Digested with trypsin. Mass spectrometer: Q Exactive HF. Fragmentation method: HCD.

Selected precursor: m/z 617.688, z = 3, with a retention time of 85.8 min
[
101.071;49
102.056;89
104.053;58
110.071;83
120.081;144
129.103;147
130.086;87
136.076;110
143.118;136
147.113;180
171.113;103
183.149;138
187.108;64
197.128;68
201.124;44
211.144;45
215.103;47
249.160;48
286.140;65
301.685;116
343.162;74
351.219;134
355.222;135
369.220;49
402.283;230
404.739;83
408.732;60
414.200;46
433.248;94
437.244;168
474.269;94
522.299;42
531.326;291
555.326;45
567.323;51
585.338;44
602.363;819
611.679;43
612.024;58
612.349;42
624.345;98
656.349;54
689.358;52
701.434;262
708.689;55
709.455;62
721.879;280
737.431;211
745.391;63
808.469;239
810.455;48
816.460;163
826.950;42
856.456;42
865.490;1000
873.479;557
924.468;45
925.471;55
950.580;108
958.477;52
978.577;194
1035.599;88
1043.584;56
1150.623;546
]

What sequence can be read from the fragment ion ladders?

The neutral mass calculated from the precursor m/z 617.688 and charge 3+ is 1850.042 Da.

Reading from the C-terminal end, the y series starts at water plus a proton (19.018):
y1 147.113: +128.095 = K
y3 402.283: +255.170 = a gap (could be R + V, in either order)
y4 531.326: +129.043 = E
y5 602.363: +71.037 = A
y6 701.434: +99.071 = V
y7 816.460: +115.026 = D
y8 873.479: +57.019 = G
y10 1043.584: +170.105 = a gap (could be A + V, or G + L/I, in either order)
End of the y ladder to MH+: 807.47 = an unassigned stretch

Series: b; read from: N-terminus; start: a proton (1.007):
b ion 567.323: +566.316 = an unassigned stretch
b ion 624.345: +57.022 = G
b ion 737.431: +113.086 = L/I
b ion 808.469: +71.038 = A
b ion 865.490: +57.021 = G
b ion 978.577: +113.087 = L/I
b ion 1035.599: +57.022 = G
b ion 1150.623: +115.024 = D

Reading, N- to C-terminus: (566.316 Da)GLAGLGDVAE(255.170 Da)K (unresolved stretches are given as masses). L stands for leucine or isoleucine, which have the same mass.

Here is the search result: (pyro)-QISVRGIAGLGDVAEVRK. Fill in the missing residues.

(pyro)-QISVR weighs 566.318, for the gap of 566.316.
VR weighs 255.170, for the gap of 255.170.
Calculated mass 1850.037 Da; observed 1850.042 Da.

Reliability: 99%
Assigned peaks: 147.113 (y(1)+), 402.283 (y(3)+), 531.326 (y(4)+), 602.363 (y(5)+), 301.685 (y(5)++), 701.434 (y(6)+), 351.219 (y(6)++), 816.460 (y(7)+), 408.732 (y(7)++), 873.479 (y(8)+), 437.244 (y(8)++), 1043.584 (y(10)+), 522.299 (y(10)++), 567.323 (b(5)+), 624.345 (b(6)+), 737.431 (b(7)+), 369.220 (b(7)++), 808.469 (b(8)+), 404.739 (b(8)++), 865.490 (b(9)+), 433.248 (b(9)++), 978.577 (b(10)+), 1035.599 (b(11)+), 1150.623 (b(12)+), 129.103 (y(1)-H2O+), 130.086 (y(1)-NH3+), 585.338 (y(5)-NH3+), 856.456 (y(8)-NH3+), 197.128 (a(2)+), 950.580 (a(10)+), 611.679 (precursor-H2O+++), 143.118 (int. GI-CO), 171.113 (int. GI), 187.108 (int. SV), 201.124 (int. IS), 215.103 (int. DV), 286.140 (int. LGD), 343.162 (int. GLGD), 101.071 (imm. Q), 102.056 (imm. E)